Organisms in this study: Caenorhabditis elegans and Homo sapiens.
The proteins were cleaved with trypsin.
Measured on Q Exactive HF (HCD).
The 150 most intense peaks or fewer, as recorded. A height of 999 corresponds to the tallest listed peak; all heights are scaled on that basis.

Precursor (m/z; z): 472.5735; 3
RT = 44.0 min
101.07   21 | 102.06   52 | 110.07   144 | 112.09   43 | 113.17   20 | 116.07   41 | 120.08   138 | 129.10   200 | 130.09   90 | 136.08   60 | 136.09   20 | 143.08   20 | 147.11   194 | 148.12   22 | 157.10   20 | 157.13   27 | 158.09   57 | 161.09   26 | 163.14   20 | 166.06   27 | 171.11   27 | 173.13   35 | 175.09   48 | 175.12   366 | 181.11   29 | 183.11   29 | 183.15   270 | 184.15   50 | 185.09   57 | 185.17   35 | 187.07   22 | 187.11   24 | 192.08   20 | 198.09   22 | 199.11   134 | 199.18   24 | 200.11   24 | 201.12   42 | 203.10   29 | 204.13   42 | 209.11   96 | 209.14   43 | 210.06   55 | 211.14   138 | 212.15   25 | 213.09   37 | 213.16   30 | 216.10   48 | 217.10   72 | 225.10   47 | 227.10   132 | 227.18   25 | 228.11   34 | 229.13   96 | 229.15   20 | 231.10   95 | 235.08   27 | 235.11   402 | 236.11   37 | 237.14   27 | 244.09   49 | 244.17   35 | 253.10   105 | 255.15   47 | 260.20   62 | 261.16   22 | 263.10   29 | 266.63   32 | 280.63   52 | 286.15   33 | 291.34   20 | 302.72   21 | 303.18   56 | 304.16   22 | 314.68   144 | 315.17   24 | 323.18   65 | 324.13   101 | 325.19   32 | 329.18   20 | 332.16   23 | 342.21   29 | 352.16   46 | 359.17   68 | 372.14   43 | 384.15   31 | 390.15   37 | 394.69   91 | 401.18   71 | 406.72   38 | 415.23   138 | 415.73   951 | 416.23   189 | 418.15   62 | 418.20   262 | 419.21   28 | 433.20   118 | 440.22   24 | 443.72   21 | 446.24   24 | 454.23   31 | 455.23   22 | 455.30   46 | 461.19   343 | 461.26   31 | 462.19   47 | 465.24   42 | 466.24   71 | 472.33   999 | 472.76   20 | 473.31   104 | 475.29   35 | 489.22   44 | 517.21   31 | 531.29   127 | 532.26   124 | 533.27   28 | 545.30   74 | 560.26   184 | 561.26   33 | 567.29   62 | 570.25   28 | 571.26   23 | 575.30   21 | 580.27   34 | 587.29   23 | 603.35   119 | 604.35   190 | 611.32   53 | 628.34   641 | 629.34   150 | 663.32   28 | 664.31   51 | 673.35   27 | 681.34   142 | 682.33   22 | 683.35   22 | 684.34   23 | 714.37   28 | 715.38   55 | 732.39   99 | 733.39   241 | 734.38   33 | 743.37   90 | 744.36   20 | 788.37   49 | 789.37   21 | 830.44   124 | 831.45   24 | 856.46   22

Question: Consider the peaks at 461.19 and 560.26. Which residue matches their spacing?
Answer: The residue matching the gap of 99.07 is valine (V), residue mass 99.07.

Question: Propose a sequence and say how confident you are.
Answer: AHDHVIDPINER (0.99)

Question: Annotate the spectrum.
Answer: immonium E 102.06; immonium H 110.07; immonium R-NH3 112.09; y1-NH3 158.09; y1 175.12; a2 181.11; b2 209.11; b4++ 231.10; b5++ 280.63; y2-H2O 286.15; y2 304.16; y5++ 314.68; y5++ isotope 315.17; b3 324.13; int. PIN 325.19; int. DHV 352.16; int. HDH 390.15; b7++ 394.69; y3-NH3 401.18; y3 418.20; y3 isotope 419.21; a4 433.20; int. DPIN 440.22; int. PINE 454.23; b4 461.19; b4 isotope 462.19; int. DHVI 465.24; int. HDHV 489.22; y4 531.29; a5 532.26; a5 isotope 533.27; b5 560.26; b5 isotope 561.26; y5-NH3 611.32; y5 628.34; y5 isotope 629.34; b6 673.35; y6 743.37; b7 788.37; b7 isotope 789.37; y7 856.46

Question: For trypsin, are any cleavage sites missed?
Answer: No missed sites.

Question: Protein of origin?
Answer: Perilipin-1 homolog (plin-1, A8WHP8, Caenorhabditis elegans), residues 235 to 246.

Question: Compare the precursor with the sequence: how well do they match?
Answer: The calculated value is m/z 472.5724, and the resulting error is +2.4 ppm.